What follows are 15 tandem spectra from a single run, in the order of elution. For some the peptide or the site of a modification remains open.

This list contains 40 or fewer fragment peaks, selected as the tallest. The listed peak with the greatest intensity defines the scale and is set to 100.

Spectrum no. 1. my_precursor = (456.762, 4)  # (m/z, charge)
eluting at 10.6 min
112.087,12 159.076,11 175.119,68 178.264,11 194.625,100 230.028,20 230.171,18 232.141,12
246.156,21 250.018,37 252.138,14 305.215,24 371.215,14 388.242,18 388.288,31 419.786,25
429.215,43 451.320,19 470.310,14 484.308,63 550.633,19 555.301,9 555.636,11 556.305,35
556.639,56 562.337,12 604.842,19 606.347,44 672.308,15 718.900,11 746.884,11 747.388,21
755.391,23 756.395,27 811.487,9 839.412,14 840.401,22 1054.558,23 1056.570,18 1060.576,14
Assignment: [TMTpro]-TK[TMTpro]EPAGEN[Deamidated]GRR
Confidence in the match: 99%
Elemental formula: C64[13C]14H132N20[15N]4O25 | Monoisotopic mass: 1823.0147 Da | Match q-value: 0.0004 | Observed mass: 1823.019 Da
Marked peaks: 175.119 [y1], 388.242 [y3], 194.625 [y3 2+], 252.138 [y4 2+], 429.215 [y8 2+], 419.786 [b2 2+], 484.308 [b3 2+], 718.900 [b8 2+], 371.215 [y3-NH3], 672.308 [y6-NH3], 839.412 [y8-H2O], 840.401 [y8-NH3], 112.087 [imm. R-NH3], 305.215 [intact tag]

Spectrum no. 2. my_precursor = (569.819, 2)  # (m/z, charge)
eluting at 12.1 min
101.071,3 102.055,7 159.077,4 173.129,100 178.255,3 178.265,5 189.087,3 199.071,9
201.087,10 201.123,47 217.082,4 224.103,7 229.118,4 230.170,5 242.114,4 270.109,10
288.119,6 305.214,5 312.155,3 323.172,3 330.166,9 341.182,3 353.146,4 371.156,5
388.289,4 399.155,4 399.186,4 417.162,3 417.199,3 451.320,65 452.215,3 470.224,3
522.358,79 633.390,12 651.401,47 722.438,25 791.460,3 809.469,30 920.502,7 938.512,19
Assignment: TVESAEAK[TMTpro]
Confidence in the match: 99%
Elemental formula: C42[13C]7H84N10[15N]2O18 | Monoisotopic mass: 1137.6202 Da | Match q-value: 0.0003 | Observed mass: 1137.623 Da
Marked peaks: 451.320 [y1], 522.358 [y2], 651.401 [y3], 722.438 [y4], 809.469 [y5], 938.512 [y6], 201.123 [b2], 330.166 [b3], 417.199 [b4], 633.390 [y3-H2O], 791.460 [y5-H2O], 920.502 [y6-H2O], 312.155 [b3-H2O], 399.186 [b4-H2O], 470.224 [b5-H2O], 173.129 [a2], 159.077 [internal SA], 189.087 [internal ES-CO], 199.071 [internal ES-H2O], 201.087 [internal AE], 217.082 [internal ES], 229.118 [internal VE], 270.109 [internal ESA-H2O], 288.119 [internal ESA], 417.162 [internal ESAE], 102.055 [imm. E], 305.214 [intact tag]

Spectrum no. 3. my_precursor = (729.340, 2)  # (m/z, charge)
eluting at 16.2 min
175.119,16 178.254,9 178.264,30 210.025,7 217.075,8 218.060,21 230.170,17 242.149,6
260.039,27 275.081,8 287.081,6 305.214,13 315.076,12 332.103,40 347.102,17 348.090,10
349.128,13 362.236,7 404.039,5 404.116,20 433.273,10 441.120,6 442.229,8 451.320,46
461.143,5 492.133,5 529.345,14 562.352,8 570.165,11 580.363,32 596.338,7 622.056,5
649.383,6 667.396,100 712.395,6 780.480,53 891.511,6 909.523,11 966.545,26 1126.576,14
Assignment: C[Carbamidomethyl]GNC[Carbamidomethyl]GEISEK[TMTpro]
Confidence in the match: 99%
Elemental formula: C51[13C]7H97N15[15N]2O22S2 | Monoisotopic mass: 1456.6611 Da | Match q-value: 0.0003 | Observed mass: 1456.665 Da
Marked peaks: 451.320 [y1], 580.363 [y2], 667.396 [y3], 780.480 [y4], 909.523 [y5], 966.545 [y6], 1126.576 [y7], 218.060 [b2], 332.103 [b3], 492.133 [b4], 562.352 [y2-H2O], 649.383 [y3-H2O], 891.511 [y5-H2O], 315.076 [b3-NH3], 275.081 [internal NC[Carbamidomethyl]], 347.102 [internal C[Carbamidomethyl]GE], 461.143 [internal NC[Carbamidomethyl]GE], 305.214 [intact tag]

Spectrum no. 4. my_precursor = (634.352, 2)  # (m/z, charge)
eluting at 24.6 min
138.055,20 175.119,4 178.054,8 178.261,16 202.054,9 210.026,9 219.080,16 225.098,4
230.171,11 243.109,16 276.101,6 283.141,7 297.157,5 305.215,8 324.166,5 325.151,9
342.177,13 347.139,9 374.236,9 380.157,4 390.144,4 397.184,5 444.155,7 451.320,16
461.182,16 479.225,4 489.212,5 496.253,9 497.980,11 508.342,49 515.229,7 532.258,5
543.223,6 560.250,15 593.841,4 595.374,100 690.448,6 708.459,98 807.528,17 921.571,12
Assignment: AM[Oxidation]QNVLSGK[TMTpro]
Confidence in the match: 99%
Elemental formula: C47[13C]7H95N13[15N]2O17S | Monoisotopic mass: 1266.6927 Da | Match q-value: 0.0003 | Observed mass: 1266.689 Da
Marked peaks: 451.320 [y1], 508.342 [y2], 595.374 [y3], 708.459 [y4], 807.528 [y5], 921.571 [y6], 219.080 [b2], 347.139 [b3], 461.182 [b4], 560.250 [b5], 690.448 [y4-H2O], 283.141 [b3-CH4SO], 397.184 [b4-CH4SO], 444.155 [b4-NH3], 496.253 [b5-CH4SO], 543.223 [b5-NH3], 532.258 [a5], 243.109 [internal QN], 276.101 [internal M[Oxidation]Q], 342.177 [internal QNV], 390.144 [internal M[Oxidation]QN], 489.212 [internal M[Oxidation]QNV], 305.215 [intact tag]

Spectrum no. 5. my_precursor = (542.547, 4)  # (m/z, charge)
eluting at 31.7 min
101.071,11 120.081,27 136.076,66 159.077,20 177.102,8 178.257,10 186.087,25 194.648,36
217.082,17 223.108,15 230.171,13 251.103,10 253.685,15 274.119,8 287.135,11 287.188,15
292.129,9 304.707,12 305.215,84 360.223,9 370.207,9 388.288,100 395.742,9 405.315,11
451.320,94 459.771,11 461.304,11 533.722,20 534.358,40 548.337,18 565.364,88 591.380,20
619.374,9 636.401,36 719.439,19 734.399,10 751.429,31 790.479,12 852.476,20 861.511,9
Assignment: K[TMTpro]TGQAAGFSYTDANK[TMTpro]
Confidence in the match: 75%
Not ruled out: [TMTpro]-KTGQAAGFSYTDANK[TMTpro] (25%)
Observed mass: 2166.159 Da
Marked peaks for the first candidate: 451.320 [y1], 565.364 [y2], 636.401 [y3], 751.429 [y4], 852.476 [y5], 534.358 [b2], 591.380 [b3], 719.439 [b4], 360.223 [b4 2+], 790.479 [b5], 395.742 [b5 2+], 861.511 [b6], 459.771 [b7 2+], 548.337 [y2-NH3], 619.374 [y3-NH3], 734.399 [y4-NH3], 287.188 [b3-H2O 2+], 405.315 [a1], 159.077 [internal TG], 186.087 [internal GQ], 217.082 [internal TD], 223.108 [internal SY-CO], 251.103 [internal SY], 274.119 [internal GFS-H2O], 287.135 [internal TGQ], 292.129 [internal GFS], 101.071 [imm. Q], 120.081 [imm. F], 136.076 [imm. Y], 305.215 [intact tag]

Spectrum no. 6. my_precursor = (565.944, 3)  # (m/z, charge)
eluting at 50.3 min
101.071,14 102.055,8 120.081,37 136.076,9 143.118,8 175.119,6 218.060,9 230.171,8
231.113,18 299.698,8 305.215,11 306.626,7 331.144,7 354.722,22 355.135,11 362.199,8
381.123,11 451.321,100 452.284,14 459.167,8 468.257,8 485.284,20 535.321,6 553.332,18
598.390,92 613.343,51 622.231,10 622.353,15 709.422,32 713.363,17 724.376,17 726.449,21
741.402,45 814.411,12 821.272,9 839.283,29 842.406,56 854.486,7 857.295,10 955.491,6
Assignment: TGTC[Carbamidomethyl]GYC[Carbamidomethyl]GLQFK[TMTpro]
Confidence in the match: 85%
Elemental formula: C67[13C]7H115N17[15N]2O22S2 | Monoisotopic mass: 1694.8081 Da | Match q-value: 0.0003 | Observed mass: 1694.810 Da
Marked peaks: 451.321 [y1], 598.390 [y2], 299.698 [y2 2+], 726.449 [y3], 857.295 [b8], 709.422 [y3-NH3], 459.167 [b5-H2O], 622.231 [b6-H2O], 839.283 [b8-H2O], 218.060 [internal C[Carbamidomethyl]G], 331.144 [internal C[Carbamidomethyl]GL], 381.123 [internal C[Carbamidomethyl]GY], 101.071 [imm. Q], 120.081 [imm. F], 136.076 [imm. Y], 305.215 [intact tag]

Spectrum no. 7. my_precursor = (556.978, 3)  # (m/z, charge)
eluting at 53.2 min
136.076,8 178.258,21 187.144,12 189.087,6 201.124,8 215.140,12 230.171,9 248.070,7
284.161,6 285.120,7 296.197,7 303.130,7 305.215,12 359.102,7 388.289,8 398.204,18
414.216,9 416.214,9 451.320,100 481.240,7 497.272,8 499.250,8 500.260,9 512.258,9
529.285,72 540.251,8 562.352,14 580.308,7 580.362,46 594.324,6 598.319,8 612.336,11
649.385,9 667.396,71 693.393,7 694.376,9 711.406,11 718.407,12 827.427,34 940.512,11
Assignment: ITNSLTVLC[Carbamidomethyl]SEK[TMTpro]
Confidence in the match: 99%
Elemental formula: C65[13C]7H126N16[15N]2O24S | Monoisotopic mass: 1667.9089 Da | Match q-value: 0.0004 | Observed mass: 1667.912 Da
Marked peaks: 451.320 [y1], 580.362 [y2], 667.396 [y3], 827.427 [y4], 414.216 [y4 2+], 940.512 [y5], 215.140 [b2], 416.214 [b4], 562.352 [y2-H2O], 649.385 [y3-H2O], 398.204 [b4-H2O], 612.336 [b6-H2O], 711.406 [b7-H2O], 187.144 [a2], 201.124 [internal SL], 248.070 [internal C[Carbamidomethyl]S], 285.120 [internal TNS-H2O], 303.130 [internal TNS], 305.215 [intact tag]

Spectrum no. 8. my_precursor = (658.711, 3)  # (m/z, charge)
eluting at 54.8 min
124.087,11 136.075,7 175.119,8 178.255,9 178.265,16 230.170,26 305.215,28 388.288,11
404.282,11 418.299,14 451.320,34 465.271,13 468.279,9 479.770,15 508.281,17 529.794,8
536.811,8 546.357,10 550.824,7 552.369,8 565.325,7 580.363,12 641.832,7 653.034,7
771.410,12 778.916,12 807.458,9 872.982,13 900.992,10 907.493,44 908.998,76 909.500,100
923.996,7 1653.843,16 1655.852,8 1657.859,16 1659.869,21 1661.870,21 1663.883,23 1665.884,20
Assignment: [TMTpro]-LQLQEESQLQK[TMTpro] + a sodium ion in place of a proton (+21.982 Da) (site open)
Confidence in the match: 40%
Observed mass: 1973.111 Da
Marked peaks: 451.320 [y1], 529.794 [y6 2+], 778.916 [y10 2+], 418.299 [b1], 546.357 [b2], 653.034 [parent-NH3 3+], 305.215 [intact tag]

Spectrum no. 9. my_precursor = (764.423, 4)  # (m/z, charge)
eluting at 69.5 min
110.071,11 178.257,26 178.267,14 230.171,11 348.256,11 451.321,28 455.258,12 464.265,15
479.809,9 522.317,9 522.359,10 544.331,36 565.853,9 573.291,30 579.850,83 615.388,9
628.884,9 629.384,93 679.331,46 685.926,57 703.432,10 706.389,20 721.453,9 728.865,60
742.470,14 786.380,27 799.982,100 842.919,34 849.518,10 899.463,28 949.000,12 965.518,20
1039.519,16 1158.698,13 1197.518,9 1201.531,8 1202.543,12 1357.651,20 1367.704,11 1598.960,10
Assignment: [TMTpro]-RLVGQGATAVLLDVPDSEGEAQAK[TMTpro] and a sodium ion in place of a proton (+21.982 Da), position not fixed by the fragments
Confidence in the match: 40%
Observed mass: 3053.663 Da
Marked peaks: 451.321 [y1], 522.359 [y2], 721.453 [y4], 573.291 [y8 2+], 1357.651 [y10], 679.331 [y10 2+], 728.865 [y11 2+], 786.380 [y12 2+], 842.919 [y13 2+], 899.463 [y14 2+], 949.000 [y15 2+], 544.331 [b8 2+], 1158.698 [b9], 579.850 [b9 2+], 629.384 [b10 2+], 685.926 [b11 2+], 742.470 [b12 2+], 1598.960 [b13], 799.982 [b13 2+], 849.518 [b14 2+]

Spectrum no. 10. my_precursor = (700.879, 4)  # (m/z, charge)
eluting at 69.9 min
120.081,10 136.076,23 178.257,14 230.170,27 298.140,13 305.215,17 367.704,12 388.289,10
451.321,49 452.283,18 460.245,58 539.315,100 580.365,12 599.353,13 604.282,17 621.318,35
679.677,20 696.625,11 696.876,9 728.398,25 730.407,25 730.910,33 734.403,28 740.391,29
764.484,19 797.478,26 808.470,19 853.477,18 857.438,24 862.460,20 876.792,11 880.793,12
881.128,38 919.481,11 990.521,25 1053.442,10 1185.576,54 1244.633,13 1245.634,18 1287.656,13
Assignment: no reliable match
Observed mass: 2799.487 Da

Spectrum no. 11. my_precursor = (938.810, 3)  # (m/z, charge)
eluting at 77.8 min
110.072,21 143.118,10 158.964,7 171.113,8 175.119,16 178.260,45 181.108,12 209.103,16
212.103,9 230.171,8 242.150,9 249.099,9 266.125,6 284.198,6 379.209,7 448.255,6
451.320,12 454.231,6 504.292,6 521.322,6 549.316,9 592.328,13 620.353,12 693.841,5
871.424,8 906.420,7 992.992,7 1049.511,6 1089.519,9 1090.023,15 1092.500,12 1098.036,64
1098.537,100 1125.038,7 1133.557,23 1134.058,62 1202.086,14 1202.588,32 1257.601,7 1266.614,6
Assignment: GIIQHAPNLENIELYWNSYNNRR
Confidence in the match: 90%
Elemental formula: C125H188N38O37 | Monoisotopic mass: 2813.3998 Da | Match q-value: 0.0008 | Observed mass: 2813.408 Da
Marked peaks: 175.119 [y1], 871.424 [y13 2+], 1049.511 [y16 2+], 1098.036 [y17 2+], 1133.557 [y18 2+], 1202.086 [y19 2+], 171.113 [b2], 284.198 [b3], 549.316 [b5], 620.353 [b6], 906.420 [y7-NH3], 1092.500 [y8-NH3], 1089.519 [y17-NH3 2+], 1125.038 [y18-NH3 2+], 1257.601 [y20-NH3 2+], 143.118 [a2], 521.322 [a5], 379.209 [internal IQH], 454.231 [internal PNLE], 110.072 [imm. H], 1090.023 [y17-NH3 2+ M+1], 1098.537 [y17 2+ M+1], 1202.588 [y19 2+ M+1]

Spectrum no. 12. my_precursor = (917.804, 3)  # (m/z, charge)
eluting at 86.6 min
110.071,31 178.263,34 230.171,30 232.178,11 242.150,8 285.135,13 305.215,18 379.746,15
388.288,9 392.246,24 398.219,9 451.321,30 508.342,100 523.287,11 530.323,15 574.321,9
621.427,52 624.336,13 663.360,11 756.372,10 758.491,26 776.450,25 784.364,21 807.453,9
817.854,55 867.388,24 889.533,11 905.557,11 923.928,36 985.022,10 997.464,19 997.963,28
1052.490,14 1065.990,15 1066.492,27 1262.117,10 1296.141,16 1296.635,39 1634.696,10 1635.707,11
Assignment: [TMTpro]-SMTC[Carbamidomethyl]PSTGLEEDVLFHIGK[TMTpro] with a sodium ion in place of a proton (+21.982 Da); the site is not settled
Confidence in the match: 90%
Observed mass: 2750.390 Da
Marked peaks: 451.321 [y1], 508.342 [y2], 621.427 [y3], 758.491 [y4], 379.746 [y4 2+], 905.557 [y5], 392.246 [b1], 523.287 [b2], 624.336 [b3], 784.364 [b4], 1634.696 [b12], 1065.990 [b16 2+], 756.372 [a4], 285.135 [internal FH], 398.219 [internal LFH], 110.071 [imm. H], 305.215 [intact tag], 1066.492 [b16 2+ M+1], 1635.707 [b12 M+1]

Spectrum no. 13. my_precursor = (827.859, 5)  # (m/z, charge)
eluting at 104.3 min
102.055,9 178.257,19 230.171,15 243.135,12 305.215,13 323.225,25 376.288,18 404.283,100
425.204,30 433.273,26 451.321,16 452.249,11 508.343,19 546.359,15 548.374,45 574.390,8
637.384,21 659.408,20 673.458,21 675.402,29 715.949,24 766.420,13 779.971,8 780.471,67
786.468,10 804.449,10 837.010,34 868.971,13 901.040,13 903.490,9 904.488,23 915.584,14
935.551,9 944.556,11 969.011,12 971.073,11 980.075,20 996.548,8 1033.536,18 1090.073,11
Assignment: [TMTpro]-VIGVLEPLPPEDYTK[TMTpro]LEFSDETFGSNVPK[TMTpro] picked at isotope +2
Confidence in the match: 60%
Observed mass: 4134.259 Da (M+2 peak)
Marked peaks: 451.321 [y1], 548.374 [y2], 404.283 [b1], 574.390 [b3], 673.458 [b4], 915.584 [b6], 376.288 [a1], 102.055 [imm. E], 305.215 [intact tag]

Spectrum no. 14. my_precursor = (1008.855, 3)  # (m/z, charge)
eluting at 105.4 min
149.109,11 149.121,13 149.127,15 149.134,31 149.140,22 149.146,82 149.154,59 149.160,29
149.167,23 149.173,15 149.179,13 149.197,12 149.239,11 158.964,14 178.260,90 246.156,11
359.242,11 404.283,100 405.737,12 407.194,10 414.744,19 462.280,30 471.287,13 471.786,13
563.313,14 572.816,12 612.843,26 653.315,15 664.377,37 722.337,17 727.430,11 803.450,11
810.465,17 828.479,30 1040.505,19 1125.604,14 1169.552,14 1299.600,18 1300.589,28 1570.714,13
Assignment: [TMTpro]-VPPETIDSVIVGNVMQ[Deamidated]SSSDAAYLAR
Confidence in the match: 75%
Not ruled out: [TMTpro]-VPPETIDSVIVGN[Deamidated]VMQSSSDAAYLAR (10%)
Observed mass: 3023.543 Da
Marked peaks for the first candidate: 246.156 [y2], 359.242 [y3], 664.377 [y6], 1040.505 [y10], 1169.552 [y11], 1300.589 [y12], 1570.714 [y15], 404.283 [b1], 727.430 [b4], 828.479 [b5], 810.465 [b5-H2O], 1125.604 [b8-H2O], 653.315 [internal PPETID]

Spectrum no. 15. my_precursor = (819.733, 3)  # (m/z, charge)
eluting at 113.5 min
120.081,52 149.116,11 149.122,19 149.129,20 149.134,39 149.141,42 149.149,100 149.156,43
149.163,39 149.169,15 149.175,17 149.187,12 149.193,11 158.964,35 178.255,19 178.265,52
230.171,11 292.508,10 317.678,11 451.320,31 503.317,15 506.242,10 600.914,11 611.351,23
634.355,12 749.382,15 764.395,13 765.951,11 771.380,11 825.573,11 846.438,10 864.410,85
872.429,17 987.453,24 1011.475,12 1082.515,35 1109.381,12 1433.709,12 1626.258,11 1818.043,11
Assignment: [TMTpro]-T[Dehydrated]VM[Oxidation]DDFAQFLDTC[Carbamidomethyl]C[Carbamidomethyl]K[TMTpro]
Confidence in the match: 85%
Elemental formula: C94[13C]14H167N21[15N]4O33S3 | Monoisotopic mass: 2456.1671 Da | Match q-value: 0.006 | Observed mass: 2456.177 Da
Marked peaks: 451.320 [y1], 611.351 [y2], 771.380 [y3], 872.429 [y4], 987.453 [y5], 634.355 [b3], 749.382 [b4], 864.410 [b5], 1011.475 [b6], 1082.515 [b7], 120.081 [imm. F]

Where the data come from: The biological material was derived from Mus musculus. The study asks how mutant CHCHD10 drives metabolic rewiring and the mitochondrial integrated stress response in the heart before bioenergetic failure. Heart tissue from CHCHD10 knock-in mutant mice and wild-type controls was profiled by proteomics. Experimental condition: material: heart. Enzyme: trypsin. Instrument and fragmentation method: Orbitrap Fusion Lumos, HCD.